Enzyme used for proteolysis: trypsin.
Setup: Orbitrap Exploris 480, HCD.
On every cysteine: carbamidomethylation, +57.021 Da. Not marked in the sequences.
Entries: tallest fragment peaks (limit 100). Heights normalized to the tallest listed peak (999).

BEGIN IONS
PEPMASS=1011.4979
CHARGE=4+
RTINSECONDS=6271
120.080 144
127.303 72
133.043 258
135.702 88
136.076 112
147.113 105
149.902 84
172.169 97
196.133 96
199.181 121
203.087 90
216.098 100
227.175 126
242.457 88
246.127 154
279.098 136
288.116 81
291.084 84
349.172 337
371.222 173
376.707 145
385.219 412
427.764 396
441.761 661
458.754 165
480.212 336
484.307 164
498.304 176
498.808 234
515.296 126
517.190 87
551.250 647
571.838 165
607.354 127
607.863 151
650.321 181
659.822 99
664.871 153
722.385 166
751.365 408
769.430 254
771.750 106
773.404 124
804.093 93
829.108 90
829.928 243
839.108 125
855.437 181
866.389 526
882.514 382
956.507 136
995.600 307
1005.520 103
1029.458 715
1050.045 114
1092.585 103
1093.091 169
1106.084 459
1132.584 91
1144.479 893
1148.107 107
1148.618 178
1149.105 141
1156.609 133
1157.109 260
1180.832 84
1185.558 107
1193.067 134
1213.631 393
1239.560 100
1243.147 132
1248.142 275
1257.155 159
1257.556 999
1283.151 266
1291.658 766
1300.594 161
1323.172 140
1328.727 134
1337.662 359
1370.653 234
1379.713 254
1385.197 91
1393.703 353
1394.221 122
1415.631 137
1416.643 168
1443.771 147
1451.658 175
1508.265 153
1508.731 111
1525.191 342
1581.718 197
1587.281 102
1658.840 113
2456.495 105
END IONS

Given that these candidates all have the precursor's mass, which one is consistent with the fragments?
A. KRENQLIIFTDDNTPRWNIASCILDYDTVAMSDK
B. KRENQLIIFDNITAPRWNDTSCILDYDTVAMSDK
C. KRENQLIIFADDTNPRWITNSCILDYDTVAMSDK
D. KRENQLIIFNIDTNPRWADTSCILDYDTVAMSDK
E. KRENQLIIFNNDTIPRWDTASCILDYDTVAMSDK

C fits best. Matches among the b and y ions: 22 for A, 22 for B, 35 for C, 22 for D and 22 for E.

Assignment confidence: 0.99
Peak labels: 147.113 y1, 349.172 y3, 480.212 y4, 551.250 y5, 650.321 y6, 751.365 y7, 866.389 y8, 1029.458 y9, 1144.479 y10, 1257.556 y11, 1370.653 y12, 1193.067 y20++, 1300.594 y22++, 1415.631 y24++, 769.430 b6, 385.219 b6++, 882.514 b7, 441.761 b7++, 995.600 b8, 498.304 b8++, 571.838 b9++, 607.354 b10++, 1328.727 b11, 664.871 b11++, 1443.771 b12, 722.385 b12++, 1658.840 b14, 829.928 b14++, 956.507 b16++, 1106.084 b18++, 1156.609 b19++, 1213.631 b20++, 1257.155 b21++, 1393.703 b23++, 1005.520 b25+++, 1239.560 y11-H2O, 376.707 b6-NH3++, 1148.107 b19-NH3++, 1248.142 b21-H2O++, 1385.197 b23-NH3++, 199.181 internal LI-CO, 203.087 internal AM, 216.098 internal TN, 227.175 internal LI, 279.098 internal DY, 120.080 imm(F), 133.043 imm(C(cam)), 136.076 imm(Y), 1148.618 b19-NH3++ M+1, 1157.109 b19++ M+1